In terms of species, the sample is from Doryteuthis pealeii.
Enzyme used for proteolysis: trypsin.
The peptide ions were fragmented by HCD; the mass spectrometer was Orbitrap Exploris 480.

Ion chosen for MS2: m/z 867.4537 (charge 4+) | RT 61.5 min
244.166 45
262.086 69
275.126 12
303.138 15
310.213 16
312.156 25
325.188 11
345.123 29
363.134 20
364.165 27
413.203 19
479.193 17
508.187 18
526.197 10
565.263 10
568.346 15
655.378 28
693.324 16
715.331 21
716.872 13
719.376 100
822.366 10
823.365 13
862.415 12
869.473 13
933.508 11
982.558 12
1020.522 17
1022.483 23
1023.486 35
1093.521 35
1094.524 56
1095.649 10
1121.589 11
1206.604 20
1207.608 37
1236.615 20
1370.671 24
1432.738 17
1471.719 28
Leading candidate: none found
Neutral mass: 3465.786 Da